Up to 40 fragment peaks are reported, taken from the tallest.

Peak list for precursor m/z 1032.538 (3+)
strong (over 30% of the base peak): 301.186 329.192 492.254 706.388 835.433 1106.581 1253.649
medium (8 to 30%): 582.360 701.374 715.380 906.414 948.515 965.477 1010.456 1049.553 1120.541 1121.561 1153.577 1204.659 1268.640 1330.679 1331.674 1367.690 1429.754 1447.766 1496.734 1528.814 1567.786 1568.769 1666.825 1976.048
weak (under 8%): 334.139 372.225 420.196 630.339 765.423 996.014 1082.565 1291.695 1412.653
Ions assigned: {"329.19": "y3+", "492.25": "y4+", "706.39": "y6+", "835.43": "y7+", "948.52": "y8+", "1049.55": "y9+", "1106.58": "y10+", "1253.65": "y11+", "1367.69": "y12+", "1496.73": "y13+", "1567.79": "y14+", "1666.83": "y15+", "1976.05": "y18+", "701.37": "b8+", "1120.54": "b12+", "1330.68": "b14+", "1429.75": "b15+", "715.38": "b15++", "1528.81": "b16+", "420.20": "int(PNHA)"}
Rank 1: VGSGGVMLPNHAPLVVAENFGTLETLYPGR
Match confidence: confident
Could also be: none
Calculated mass: 3094.5910 Da
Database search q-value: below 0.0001
Protein: Luciferase-like monooxygenase (PA2483, Q9I0Z9)
Protein positions: 77-106
Order not shown by the fragments: V1-L8, P9-A12, P13-L14, T25-L26, P28-R30

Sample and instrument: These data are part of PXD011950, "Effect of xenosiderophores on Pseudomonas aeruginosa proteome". The material is from Pseudomonas aeruginosa PAO1. Sample conditions: strain: PAO1; material: cell lysate; medium: iron-starvation medium. Enzyme used for proteolysis: trypsin. Data acquired on Q Exactive.